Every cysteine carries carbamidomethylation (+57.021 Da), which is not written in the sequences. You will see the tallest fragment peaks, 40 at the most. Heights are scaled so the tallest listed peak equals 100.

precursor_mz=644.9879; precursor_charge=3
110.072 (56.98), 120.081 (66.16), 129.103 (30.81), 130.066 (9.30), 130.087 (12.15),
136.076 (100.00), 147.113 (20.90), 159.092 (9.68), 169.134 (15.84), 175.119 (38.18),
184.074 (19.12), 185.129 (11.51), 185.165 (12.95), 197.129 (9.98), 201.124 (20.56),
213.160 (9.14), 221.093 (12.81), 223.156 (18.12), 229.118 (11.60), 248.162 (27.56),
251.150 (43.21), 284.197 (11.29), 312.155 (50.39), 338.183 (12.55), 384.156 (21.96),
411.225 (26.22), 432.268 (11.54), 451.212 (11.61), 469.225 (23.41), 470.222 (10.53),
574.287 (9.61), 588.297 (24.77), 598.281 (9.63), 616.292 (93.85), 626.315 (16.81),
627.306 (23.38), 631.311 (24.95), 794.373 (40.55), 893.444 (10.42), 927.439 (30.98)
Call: HLSMFPVDLVYGYYTK
Chance of being right: 99%
Lower-ranked matches: none in contention
PTMs: none | Theoretical neutral mass: 1931.9492 Da | Precursor error: -3.8 ppm | Intensity explained: 84% | Bonds covered: 12 of 15 | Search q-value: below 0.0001 | Stretches of unproven order: H1-L2, P6-D8
Fragment annotation:
110.072,Imm-H
120.081,Imm-F
129.103,y1-18
130.087,y1-17
136.076,Imm-Y
147.113,y1
169.134,int. PV-28
185.165,int. LV-28
197.129,int. PV
201.124,int. LS
213.160,int. LV
221.093,int. YG
223.156,a2
229.118,int. DL
248.162,y2
251.150,b2
312.155,int. PVD
338.183,b3
384.156,int. YGY
411.225,y3
451.212,b4-18
469.225,b4
574.287,y4
588.297,a5
598.281,b5-18
616.292,b5
631.311,y5
794.373,y6
893.444,y7
927.439,b8

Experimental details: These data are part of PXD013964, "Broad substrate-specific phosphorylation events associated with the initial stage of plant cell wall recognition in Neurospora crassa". The sample derives from Neurospora crassa. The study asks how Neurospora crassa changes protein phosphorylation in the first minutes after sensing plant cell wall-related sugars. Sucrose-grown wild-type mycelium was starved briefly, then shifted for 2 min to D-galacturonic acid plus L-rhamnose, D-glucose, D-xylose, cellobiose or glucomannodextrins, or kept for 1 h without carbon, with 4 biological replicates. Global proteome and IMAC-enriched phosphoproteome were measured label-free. Sample conditions: strain: FGSC 2489; genotype: wild type; medium: Vogel's salts, pre-grown on 2% sucrose; treatment: D-galacturonic acid + L-rhamnose; dose: 1 mM each; time: 2 minute. Enzymatic digestion was performed using trypsin. Instrument used: Q Exactive.